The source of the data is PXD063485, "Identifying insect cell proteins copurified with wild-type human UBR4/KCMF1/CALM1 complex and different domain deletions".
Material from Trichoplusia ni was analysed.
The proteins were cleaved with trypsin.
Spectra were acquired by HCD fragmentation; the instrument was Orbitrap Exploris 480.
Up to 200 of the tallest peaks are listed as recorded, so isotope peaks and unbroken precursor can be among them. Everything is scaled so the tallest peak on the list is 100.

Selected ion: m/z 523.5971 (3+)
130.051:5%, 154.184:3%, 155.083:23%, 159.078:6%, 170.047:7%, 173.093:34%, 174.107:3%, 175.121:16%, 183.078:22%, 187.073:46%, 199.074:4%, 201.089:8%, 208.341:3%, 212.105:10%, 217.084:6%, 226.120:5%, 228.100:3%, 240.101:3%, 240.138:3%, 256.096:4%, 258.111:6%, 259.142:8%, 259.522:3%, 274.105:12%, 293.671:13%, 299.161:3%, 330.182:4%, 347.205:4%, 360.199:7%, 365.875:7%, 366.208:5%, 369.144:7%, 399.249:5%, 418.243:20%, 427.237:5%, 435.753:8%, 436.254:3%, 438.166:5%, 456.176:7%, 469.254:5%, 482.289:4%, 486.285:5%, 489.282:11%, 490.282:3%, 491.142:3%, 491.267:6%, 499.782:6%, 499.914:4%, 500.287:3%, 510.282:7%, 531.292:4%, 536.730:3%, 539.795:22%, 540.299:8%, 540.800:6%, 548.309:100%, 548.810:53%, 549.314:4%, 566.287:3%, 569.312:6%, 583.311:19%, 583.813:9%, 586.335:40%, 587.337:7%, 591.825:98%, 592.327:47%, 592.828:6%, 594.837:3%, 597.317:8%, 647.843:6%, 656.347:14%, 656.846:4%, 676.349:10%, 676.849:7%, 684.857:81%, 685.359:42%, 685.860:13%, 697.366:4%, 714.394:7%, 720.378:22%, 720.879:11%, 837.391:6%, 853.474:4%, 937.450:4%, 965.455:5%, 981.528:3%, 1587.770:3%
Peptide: EAGESPQRQPAAATR (prob. 0.99)
Modifications: none | Molecular formula: C63H105N23O24 | Theoretical neutral mass: 1567.7703 Da | Explained intensity: 87% | Bond coverage: 13 of 14 | Protein match: Reticulon-like protein (LOC113497813, A0A7E5VYE6)
What each peak is: 548.309 y10^2 | 591.825 y11^2 | 684.857 y13^2 | 548.810 y10^2 iso1 | 592.327 y11^2 iso1 | 187.073 internal GE | 685.359 y13^2 iso1 | 586.335 y6 | 173.093 a2 | 183.078 b2-H2O | 720.378 y14^2 | 539.795 y10-NH3^2 | 418.243 y4 | 583.311 y11-NH3^2 | 175.121 y1 | 656.347 y12^2 | 685.860 y13^2 iso2 | 293.671 y6^2 | 274.105 internal GES | 720.879 y14^2 iso1 | 489.282 y5 | 676.349 y13-NH3^2 | 583.813 y11-NH3^2 iso1 | 201.089 b2 | 259.142 y2-NH3 | 540.299 y10-NH3^2 iso1 | 435.753 y8^2 | 587.337 y6 iso1 | 369.144 b4-H2O | 456.176 b5-H2O | 714.394 y7 | 676.849 y13-NH3^2 iso1 | 510.282 internal PQRQ | 217.084 internal ES | 592.828 y11^2 iso2 | 159.078 internal GE-CO | 499.782 y9^2 | 837.391 b8-H2O | 569.312 y6-NH3 | 491.267 y9-NH3^2 | 258.111 b3 | 540.800 y10-NH3^2 iso2 | 427.237 y8-NH3^2 | 469.254 internal SPQR | 226.120 internal PQ | 965.455 b9-H2O | 549.314 y10^2 iso2 | 256.096 internal GES-H2O | 853.474 y8-NH3 | 330.182 y3-NH3 | 697.366 y7-NH3 | 347.205 y3 | 199.074 internal ES-H2O | 656.846 y12^2 iso1 | 981.528 y9-NH3 | 500.287 y9^2 iso1 | 490.282 y5 iso1 | 240.138 internal PAA | 436.254 y8^2 iso1 | 174.107 y3^2 | 240.101 b3-H2O